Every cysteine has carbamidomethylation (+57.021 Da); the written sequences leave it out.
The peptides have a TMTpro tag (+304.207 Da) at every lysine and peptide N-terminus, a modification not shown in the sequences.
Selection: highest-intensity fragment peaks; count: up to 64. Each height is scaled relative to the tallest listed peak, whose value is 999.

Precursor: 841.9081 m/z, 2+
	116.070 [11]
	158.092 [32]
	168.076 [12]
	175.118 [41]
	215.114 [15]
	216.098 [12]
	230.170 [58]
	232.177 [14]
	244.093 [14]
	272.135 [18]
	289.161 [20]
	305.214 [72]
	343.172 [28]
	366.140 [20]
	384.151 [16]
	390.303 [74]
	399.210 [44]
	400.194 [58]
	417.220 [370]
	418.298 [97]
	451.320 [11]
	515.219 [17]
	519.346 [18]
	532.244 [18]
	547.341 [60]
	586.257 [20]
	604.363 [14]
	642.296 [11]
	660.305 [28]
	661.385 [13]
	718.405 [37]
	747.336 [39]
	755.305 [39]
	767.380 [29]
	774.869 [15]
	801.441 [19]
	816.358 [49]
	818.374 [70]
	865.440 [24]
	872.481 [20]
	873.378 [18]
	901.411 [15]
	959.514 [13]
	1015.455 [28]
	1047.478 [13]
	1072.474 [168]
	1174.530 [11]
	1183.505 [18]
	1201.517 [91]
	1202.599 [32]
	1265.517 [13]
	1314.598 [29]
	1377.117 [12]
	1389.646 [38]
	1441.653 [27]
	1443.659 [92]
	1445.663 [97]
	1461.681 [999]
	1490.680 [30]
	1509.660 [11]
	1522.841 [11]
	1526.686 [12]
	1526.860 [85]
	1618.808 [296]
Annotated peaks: 175.118 = y1 | 289.161 = y3 | 417.220 = y4 | 532.244 = y5 | 660.305 = y6 | 747.336 = y7 | 818.374 = y8 | 1265.517 = y13 | 418.298 = b1 | 547.341 = b2 | 604.363 = b3 | 661.385 = b4 | 718.405 = b5 | 865.440 = b6 | 158.092 = y1-NH3 | 215.114 = y2-NH3 | 272.135 = y3-NH3 | 399.210 = y4-H2O | 400.194 = y4-NH3 | 515.219 = y5-NH3 | 642.296 = y6-H2O | 901.411 = y9-CH4SO | 1015.455 = y11-CH4SO | 1072.474 = y12-CH4SO | 1201.517 = y13-CH4SO | 801.441 = b6-CH4SO | 872.481 = b7-CH4SO | 959.514 = b8-CH4SO | 1202.599 = b10-CH4SO | 1490.680 = b13-H2O | 390.303 = a1 | 519.346 = a2 | 244.093 = int. EGG | 305.214 = whole tag
Plausible peptides:
  LEGGGM(ox)ASQDQGGR, 99%
Modified residues: oxidation on M6
Formula: C60[13C]7H112N20[15N]2O26S
Calculated monoisotopic mass: 1681.8014 Da
Precursor error: +0.1 ppm
Intensity explained: 44%
Cleavages seen: 12 of 13
Protein match: Scaffold attachment factor B2 (Safb2, Q80YR5)
Position in protein: 964-977
Neutral mass: 1681.802 Da
Stretches of unproven order: none

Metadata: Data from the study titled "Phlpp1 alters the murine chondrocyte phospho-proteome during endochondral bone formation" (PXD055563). The specimen is from Mus musculus. Experimental condition: material: chondrocytes; extract: total protein (unenriched); fraction: 04. enzyme=trypsin. Spectra were acquired on Orbitrap Fusion Lumos.